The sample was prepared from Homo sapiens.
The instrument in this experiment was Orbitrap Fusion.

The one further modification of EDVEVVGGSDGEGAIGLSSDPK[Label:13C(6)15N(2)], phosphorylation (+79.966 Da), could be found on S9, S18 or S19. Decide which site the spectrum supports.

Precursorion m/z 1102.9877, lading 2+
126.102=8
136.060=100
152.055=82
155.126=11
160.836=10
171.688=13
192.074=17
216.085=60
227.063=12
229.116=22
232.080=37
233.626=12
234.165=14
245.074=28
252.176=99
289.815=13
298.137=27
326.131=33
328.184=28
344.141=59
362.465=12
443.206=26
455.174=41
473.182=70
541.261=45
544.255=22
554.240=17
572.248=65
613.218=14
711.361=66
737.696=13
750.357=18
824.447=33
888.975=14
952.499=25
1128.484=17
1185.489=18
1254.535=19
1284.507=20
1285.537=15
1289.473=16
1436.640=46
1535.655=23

The modified site is S9, giving EDVEVVGGS[Phospho]DGEGAIGLSSDPK[Label:13C(6)15N(2)]. Putting the modification on S9 matches y5+ at 541.261, y7+ at 711.361 and y8+ at 824.447; putting it on S18 does not. y5+ at 541.261, y7+ at 711.361 and y8+ at 824.447 will fit S9 but will not fit S19.

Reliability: 0.99
Matched peaks:
| m/z | ion |
|---|---|
| 155.126 | y1+ |
| 227.063 | b2-H2O+ |
| 229.116 | int. VE |
| 234.165 | y2-H2O+ |
| 245.074 | b2+ |
| 252.176 | y2+ |
| 326.131 | b3-H2O+ |
| 328.184 | int. VEV |
| 344.141 | b3+ |
| 443.206 | int. DVEV |
| 455.174 | b4-H2O+ |
| 473.182 | b4+ |
| 541.261 | y5+ |
| 544.255 | a5+ |
| 554.240 | b5-H2O+ |
| 572.248 | b5+ |
| 711.361 | y7+ |
| 824.447 | y8+ |
| 952.499 | y10+ |
| 1436.640 | y16-H3PO4+ |